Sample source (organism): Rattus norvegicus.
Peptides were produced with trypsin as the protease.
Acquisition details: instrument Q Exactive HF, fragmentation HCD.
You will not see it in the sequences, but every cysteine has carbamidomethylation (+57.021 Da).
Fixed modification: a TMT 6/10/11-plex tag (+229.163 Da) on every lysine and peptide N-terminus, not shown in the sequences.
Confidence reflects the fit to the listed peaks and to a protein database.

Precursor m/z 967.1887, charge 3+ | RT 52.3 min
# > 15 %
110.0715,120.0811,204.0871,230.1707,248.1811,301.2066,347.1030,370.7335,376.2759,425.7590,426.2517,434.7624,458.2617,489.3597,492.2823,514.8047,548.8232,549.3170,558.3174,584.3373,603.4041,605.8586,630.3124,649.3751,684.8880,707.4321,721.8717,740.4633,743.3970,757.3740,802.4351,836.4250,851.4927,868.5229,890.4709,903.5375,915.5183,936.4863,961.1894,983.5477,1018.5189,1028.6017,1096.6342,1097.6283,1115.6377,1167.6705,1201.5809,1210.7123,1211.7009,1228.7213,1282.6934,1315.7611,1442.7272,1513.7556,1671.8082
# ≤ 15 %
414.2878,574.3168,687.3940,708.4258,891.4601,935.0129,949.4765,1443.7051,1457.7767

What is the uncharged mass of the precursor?
It comes to 2898.544 Da, via (m/z − 1.00728) × 3.

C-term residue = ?
That is lysine (K).

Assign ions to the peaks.
376.2759 is y1 +K, 489.3597 is y2 +L, 603.4041 is y3 +N, 740.4633 is y4 +H, 370.7335 is y4++, 868.5229 is y5 +Q, 434.7624 is y5++, 983.5477 is y6 +D, 492.2823 is y6++, 1096.6342 is y7 +L, 548.8232 is y7++, 1167.6705 is y8 +A, 584.3373 is y8++, 1282.6934 is y9 +D, 1442.7272 is y10 +C, 721.8717 is y10++, 1513.7556 is y11 +A, 757.3740 is y11++, 1671.8082 is y13 +SA, 836.4250 is y13++, 936.4863 is y15++ +SL, 301.2066 is b1 +A, 414.2878 is b2 +L, 574.3168 is b3 +C, 687.3940 is b4 +L, 802.4351 is b5 +D, 915.5183 is b6 +L, 1028.6017 is b7 +L, 1115.6377 is b8 +S, 1228.7213 is b9 +L, 1315.7611 is b10 +S, 851.4927 is y5-NH3, 426.2517 is y5-NH3++, 1097.6283 is b8-H2O, 1210.7123 is b9-H2O, 961.1894 is precursor-H2O+++, 347.1030 is int ACD, 110.0715 is imm(H), 230.1707 is cleaved tag

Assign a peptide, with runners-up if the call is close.
ALCLDLLSLSAACDALDQHNLK
Est. probability: 99%

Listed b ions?
b1, b2, b3, b4, b5, b6, b7, b8, b9 and b10.